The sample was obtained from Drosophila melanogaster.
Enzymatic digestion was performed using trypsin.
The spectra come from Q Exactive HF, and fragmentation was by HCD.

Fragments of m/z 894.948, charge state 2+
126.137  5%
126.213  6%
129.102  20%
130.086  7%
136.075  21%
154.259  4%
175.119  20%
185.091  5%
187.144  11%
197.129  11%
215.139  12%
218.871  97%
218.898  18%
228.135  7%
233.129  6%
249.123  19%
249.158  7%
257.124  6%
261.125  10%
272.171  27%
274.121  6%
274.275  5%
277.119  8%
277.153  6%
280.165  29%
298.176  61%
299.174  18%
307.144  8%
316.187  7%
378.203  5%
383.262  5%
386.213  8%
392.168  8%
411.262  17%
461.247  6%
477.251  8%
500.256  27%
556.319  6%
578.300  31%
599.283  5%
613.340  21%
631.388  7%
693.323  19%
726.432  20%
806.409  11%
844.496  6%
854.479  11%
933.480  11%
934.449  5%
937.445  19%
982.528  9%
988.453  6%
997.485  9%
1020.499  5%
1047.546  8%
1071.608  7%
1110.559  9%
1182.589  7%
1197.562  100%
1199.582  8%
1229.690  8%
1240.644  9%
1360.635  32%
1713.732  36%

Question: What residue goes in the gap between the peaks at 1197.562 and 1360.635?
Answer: Gap of 163.073 observed, consistent with residue mass 163.063 for tyrosine (Y).

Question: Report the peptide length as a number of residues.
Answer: Residues: 15.

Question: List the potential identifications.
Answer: LTTIYPYMIDTGLC(+57.02)K
Certainty: 99%

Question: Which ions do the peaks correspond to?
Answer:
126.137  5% ?
126.213  6% ?
129.102  20% y1-18
130.086  7% y1-17
136.075  21% imm Y
154.259  4% ?
175.119  20% ?
185.091  5% ?
187.144  11% a2
197.129  11% b2-18
215.139  12% b2
218.871  97% ?
218.898  18% ?
228.135  7% ?
233.129  6% ?
249.123  19% ?
249.158  7% ?
257.124  6% ?
261.125  10% ?
272.171  27% ?
274.121  6% ?
274.275  5% ?
277.119  8% ?
277.153  6% ?
280.165  29% ?
298.176  61% b3-18
299.174  18% ?
307.144  8% y2
316.187  7% b3
378.203  5% int(TIY)
383.262  5% ?
386.213  8% ?
392.168  8% int(PYM)
411.262  17% b4-18
461.247  6% ?
477.251  8% y4
500.256  27% ?
556.319  6% ?
578.300  31% y5
599.283  5% y10^2
613.340  21% ?
631.388  7% ?
693.323  19% y6
726.432  20% ?
806.409  11% y7
844.496  6% ?
854.479  11% ?
933.480  11% ?
934.449  5% ?
937.445  19% y8
982.528  9% ?
988.453  6% ?
997.485  9% ?
1020.499  5% ?
1047.546  8% ?
1071.608  7% ?
1110.559  9% ?
1182.589  7% ?
1197.562  100% y10
1199.582  8% ?
1229.690  8% ?
1240.644  9% ?
1360.635  32% y11
1713.732  36% ?

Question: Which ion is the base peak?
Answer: Assignment for m/z 1197.562: y10, i.e. the last 10 residues (PYMIDTGLCK), charge 1+.

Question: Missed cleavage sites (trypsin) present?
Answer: None.

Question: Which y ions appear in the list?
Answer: y2, y4, y5, y6, y7, y8, y10 and y11.